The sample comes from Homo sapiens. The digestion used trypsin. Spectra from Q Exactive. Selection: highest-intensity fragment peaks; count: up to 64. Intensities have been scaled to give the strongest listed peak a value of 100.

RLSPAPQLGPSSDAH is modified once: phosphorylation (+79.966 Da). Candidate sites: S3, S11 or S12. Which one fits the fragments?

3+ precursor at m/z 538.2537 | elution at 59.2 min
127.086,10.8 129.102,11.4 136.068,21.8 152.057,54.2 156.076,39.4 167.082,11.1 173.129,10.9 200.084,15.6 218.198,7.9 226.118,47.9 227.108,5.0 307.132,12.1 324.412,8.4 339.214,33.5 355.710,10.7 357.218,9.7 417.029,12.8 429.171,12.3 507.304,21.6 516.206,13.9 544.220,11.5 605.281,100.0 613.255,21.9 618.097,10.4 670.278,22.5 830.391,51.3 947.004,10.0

Localization to S3 is in line with b5 at 605.281, y7 at 670.278 and b7 at 830.391; localization to S11 is not. With the modification on S3 there is a fit to b5 at 605.281, y7 at 670.278 and b7 at 830.391; with it on S12 there is not. Assigned site S3: RLS[+79.9663]PAPQLGPSSDAH.

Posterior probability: 99%
Peak assignments:
y1	156.076
y4	429.171
y5	516.206
y6	613.255
y6++	307.132
y7	670.278
b5	605.281
b7	830.391
b2-NH3++	127.086
b3-H3PO4	339.214
b5-H3PO4	507.304
int. PQ	226.118